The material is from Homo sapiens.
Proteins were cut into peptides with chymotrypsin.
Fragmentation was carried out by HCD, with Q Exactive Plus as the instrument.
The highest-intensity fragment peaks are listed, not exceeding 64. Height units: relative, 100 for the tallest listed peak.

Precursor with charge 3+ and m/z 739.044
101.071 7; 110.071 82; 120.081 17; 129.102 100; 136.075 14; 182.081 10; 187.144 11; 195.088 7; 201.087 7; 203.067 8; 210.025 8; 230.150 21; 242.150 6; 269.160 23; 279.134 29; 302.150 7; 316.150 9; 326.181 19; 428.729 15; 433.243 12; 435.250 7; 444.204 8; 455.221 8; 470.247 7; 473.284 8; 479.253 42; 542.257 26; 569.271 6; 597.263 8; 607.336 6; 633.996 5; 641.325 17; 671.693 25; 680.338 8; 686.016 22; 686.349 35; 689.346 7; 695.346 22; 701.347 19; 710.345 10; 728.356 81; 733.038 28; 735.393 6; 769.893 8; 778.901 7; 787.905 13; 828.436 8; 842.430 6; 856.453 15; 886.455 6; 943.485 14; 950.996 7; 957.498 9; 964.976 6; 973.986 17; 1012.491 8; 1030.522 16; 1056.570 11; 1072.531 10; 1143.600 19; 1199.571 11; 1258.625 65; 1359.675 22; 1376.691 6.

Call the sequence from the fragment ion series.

Neutral mass 2214.110 Da (precursor m/z 739.044, 3+).

y ions in order from the C-terminus, measured from water plus a proton (19.018):
y2 269.160: +250.142 = a gap consistent with H + L/I
y3 326.181: +57.021 = G
y4 455.221: +129.040 = E
y5 542.257: +87.036 = S
y6 641.325: +99.068 = V
y7 728.356: +87.031 = S
y8 856.453: +128.097 = K
y9 957.498: +101.045 = T
y10 1072.531: +115.033 = D
Gap from the last y ion to MH+: 1142.59 = an unresolved gap

The b-ion series, read from the N-terminus, with a start of 1.007 (one proton):
b2 203.067: +202.060 = a gap consistent with A + M, or D + S
b3 316.150: +113.083 = L/I
b4 444.204: +128.054 = Q
b 842.430: +398.226 = an unresolved gap
b 943.485: +101.055 = T
b 1030.522: +87.037 = S
b 1143.600: +113.078 = L/I
b 1258.625: +115.025 = D
b 1359.675: +101.050 = T

That gives (202.060 Da)LQ(398.226 Da)TSLDTKSVSEG(250.142 Da); these steps do not settle the rest. Read L as L or I.

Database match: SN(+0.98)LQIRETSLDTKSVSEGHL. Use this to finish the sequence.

SN(+0.98) weighs 202.059, for the gap of 202.060.
IRE weighs 398.228, for the gap of 398.226.
HL weighs 250.143, for the gap of 250.142.
Total: 2214.113 Da calculated, 2214.110 Da from the precursor.

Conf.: 98%
Fragment matches: 269.160 [y2]; 326.181 [y3]; 455.221 [y4]; 542.257 [y5]; 641.325 [y6]; 728.356 [y7]; 856.453 [y8]; 428.729 [y8++]; 957.498 [y9]; 479.253 [y9++]; 1072.531 [y10]; 886.455 [y16++]; 633.996 [y17+++]; 671.693 [y18+++]; 203.067 [b2]; 316.150 [b3]; 444.204 [b4]; 842.430 [b7]; 943.485 [b8]; 1030.522 [b9]; 1143.600 [b10]; 1258.625 [b11]; 1359.675 [b12]; 680.338 [b12++]; 787.905 [b14++]; 973.986 [b18++]; 710.345 [y7-H2O]; 470.247 [y9-H2O++]; 778.901 [b14-H2O++]; 828.436 [b15-H2O++]; 964.976 [b18-H2O++]; 733.038 [precursor-H2O+++]; 195.088 [int. GH]; 230.150 [int. TK]; 242.150 [int. LQ]; 101.071 [Imm-Q]; 110.071 [Imm-H]